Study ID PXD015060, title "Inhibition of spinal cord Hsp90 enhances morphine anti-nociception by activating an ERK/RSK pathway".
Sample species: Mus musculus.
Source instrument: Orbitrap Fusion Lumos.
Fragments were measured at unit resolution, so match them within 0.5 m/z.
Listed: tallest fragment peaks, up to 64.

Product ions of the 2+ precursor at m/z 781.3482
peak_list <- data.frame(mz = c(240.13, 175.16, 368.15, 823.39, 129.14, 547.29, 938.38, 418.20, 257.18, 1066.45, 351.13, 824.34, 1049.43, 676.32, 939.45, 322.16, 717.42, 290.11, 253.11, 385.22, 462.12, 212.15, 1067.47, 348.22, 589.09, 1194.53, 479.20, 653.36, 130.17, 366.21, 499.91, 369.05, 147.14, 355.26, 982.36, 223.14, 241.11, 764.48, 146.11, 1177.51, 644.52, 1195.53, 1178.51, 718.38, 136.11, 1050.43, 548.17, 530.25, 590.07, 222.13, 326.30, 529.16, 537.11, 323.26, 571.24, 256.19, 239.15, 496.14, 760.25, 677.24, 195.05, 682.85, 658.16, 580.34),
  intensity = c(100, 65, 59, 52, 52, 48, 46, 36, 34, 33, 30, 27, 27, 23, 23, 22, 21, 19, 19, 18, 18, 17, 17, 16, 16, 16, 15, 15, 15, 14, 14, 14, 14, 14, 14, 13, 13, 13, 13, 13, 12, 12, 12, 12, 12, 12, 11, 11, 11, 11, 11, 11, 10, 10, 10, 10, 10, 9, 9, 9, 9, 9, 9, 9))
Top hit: (pyro)-QQQQQDFEEKDR (prob. 99%)
Error: +0.9 ppm
Share of listed intensity explained: 59%
Cleavages seen: 10 of 11
Observed mass: 1560.682 Da
Stretches of unproven order: Q1-Q2
Marked peaks:
m/z 175.16: y1+
m/z 212.15: a2+
m/z 222.13: b2-H2O+
m/z 223.14: b2-NH3+
m/z 240.13: b2+
m/z 290.11: y2+
m/z 351.13: b3-NH3+
m/z 368.15: b3+
m/z 369.05: b3+ iso1
m/z 418.20: y3+
m/z 479.20: b4-NH3+
m/z 496.14: b4+
m/z 530.25: y4-NH3+
m/z 547.29: y4+
m/z 548.17: y4+ iso1
m/z 676.32: y5+
m/z 677.24: y5+ iso1
m/z 823.39: y6+
m/z 824.34: y6+ iso1
m/z 938.38: y7+
m/z 939.45: y7+ iso1
m/z 1049.43: y8-NH3+
m/z 1050.43: y8-NH3+ iso1
m/z 1066.45: y8+
m/z 1067.47: y8+ iso1
m/z 1177.51: y9-NH3+
m/z 1194.53: y9+
m/z 1195.53: y9+ iso1